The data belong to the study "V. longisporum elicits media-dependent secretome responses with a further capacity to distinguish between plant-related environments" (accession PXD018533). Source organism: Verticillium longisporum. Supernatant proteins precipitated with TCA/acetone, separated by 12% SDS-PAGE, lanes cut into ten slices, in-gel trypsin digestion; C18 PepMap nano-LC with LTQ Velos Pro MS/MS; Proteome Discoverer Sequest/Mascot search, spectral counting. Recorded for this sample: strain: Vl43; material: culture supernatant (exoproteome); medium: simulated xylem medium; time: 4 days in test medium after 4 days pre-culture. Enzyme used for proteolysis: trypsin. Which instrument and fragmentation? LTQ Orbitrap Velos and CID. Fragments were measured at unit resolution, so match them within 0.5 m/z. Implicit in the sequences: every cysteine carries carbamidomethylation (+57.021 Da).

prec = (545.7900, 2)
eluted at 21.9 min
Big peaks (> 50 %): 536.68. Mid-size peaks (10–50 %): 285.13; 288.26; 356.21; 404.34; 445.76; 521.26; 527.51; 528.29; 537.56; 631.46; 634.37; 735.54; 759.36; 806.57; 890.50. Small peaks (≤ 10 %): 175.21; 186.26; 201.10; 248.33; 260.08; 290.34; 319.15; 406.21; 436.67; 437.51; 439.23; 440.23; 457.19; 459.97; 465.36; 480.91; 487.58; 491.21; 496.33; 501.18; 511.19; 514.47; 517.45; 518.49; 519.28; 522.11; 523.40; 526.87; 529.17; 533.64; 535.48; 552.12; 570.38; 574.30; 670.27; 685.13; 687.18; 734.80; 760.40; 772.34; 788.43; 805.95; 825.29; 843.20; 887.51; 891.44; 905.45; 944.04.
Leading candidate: NAVATLDSATK
Assignment confidence: 99%
Elemental formula: C45H79N13O18
Precursor error: -1.1 ppm
Bond coverage: 7 of 10
Neutral mass: 1089.565 Da
Residues the ladder does not order: N1-A2, A9-K11
Annotated peaks:
mz,ion
285.13,b3
319.15,y3
356.21,b4
406.21,y4
439.23,b5-18
440.23,b5-17
457.19,b5
521.26,y5
522.11,y5 isotope
536.68,precursor-18^2
570.38,b6
634.37,y6
735.54,y7
772.34,b8
788.43,y8-18
806.57,y8
887.51,y9-18
905.45,y9